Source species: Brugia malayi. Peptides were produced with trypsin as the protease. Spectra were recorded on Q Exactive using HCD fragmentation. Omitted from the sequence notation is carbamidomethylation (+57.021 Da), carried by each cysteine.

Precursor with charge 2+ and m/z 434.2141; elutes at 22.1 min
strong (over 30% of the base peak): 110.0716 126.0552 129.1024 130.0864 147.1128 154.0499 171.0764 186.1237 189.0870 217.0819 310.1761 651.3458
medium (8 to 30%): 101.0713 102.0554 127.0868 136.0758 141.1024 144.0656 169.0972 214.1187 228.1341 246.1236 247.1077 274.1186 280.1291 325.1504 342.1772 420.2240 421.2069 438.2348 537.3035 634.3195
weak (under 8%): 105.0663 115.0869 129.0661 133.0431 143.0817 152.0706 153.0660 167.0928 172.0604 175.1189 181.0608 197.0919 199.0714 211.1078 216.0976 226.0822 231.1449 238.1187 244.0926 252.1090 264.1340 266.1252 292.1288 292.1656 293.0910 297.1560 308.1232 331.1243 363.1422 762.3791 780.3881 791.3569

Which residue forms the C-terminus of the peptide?
K, that is, lysine.

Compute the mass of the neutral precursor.
Applying (m/z − 1.00728) × 2 yields 866.414 Da.

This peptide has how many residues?
Peptide length = 7 residues.

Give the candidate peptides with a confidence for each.
SENVQYK (prob. 99%)

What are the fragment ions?
y1: 147.1128
y2: 310.1761
y3: 438.2348
y4: 537.3035
y5: 651.3458
y6: 780.3881
b2: 217.0819
b3: 331.1243
y1-18: 129.1024
y1-17: 130.0864
y2-18: 292.1656
y3-18: 420.2240
y3-17: 421.2069
y5-17: 634.3195
y6-18: 762.3791
b2-18: 199.0714
a2: 189.0870
NV-28 internal: 186.1237
NV internal: 214.1187
EN-28 internal: 216.0976
EN-18 internal: 226.0822
VQ internal: 228.1341
EN internal: 244.0926
QY-28 internal: 264.1340
QY internal: 292.1288
NVQ internal: 342.1772
Q immonium: 101.0713
E immonium: 102.0554
Y immonium: 136.0758

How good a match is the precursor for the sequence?
The m/z should be 434.2140 in theory, so the error is +0.3 ppm.

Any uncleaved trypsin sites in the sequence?
There are none.